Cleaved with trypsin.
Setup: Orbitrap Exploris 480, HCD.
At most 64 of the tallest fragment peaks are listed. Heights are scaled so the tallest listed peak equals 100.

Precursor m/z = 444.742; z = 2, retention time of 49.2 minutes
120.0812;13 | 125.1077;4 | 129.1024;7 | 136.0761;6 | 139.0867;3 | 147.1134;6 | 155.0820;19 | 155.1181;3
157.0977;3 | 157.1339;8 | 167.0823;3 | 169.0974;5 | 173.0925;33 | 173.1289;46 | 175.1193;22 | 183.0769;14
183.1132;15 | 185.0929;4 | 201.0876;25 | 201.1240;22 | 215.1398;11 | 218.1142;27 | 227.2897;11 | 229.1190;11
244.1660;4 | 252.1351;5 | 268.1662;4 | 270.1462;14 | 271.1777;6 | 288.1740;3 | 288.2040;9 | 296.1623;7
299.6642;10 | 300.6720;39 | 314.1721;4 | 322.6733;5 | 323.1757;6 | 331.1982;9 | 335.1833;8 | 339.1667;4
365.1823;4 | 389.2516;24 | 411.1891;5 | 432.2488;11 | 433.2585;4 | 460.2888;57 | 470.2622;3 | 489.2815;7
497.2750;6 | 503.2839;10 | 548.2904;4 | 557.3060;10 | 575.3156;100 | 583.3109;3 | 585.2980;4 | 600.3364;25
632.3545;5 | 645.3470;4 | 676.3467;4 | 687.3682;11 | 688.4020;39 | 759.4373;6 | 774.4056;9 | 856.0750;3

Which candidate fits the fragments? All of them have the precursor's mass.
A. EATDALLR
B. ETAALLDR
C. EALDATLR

C, EALDATLR. Matched ions (b and y): 5 for A, 2 for B and 9 for C.

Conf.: almost certain, 99%
Interpreted peaks:
a2: 173.09
y1: 175.12
b2-H2O: 183.08
b2: 201.09
int. LD-CO: 201.12
int. TL: 215.14
int. LD: 229.12
y2-NH3: 271.18
y2: 288.20
b3-H2O: 296.16
b3: 314.17
y3: 389.25
b4-H2O: 411.19
y4: 460.29
y5-H2O: 557.31
y5: 575.32
y6: 688.40
y7: 759.44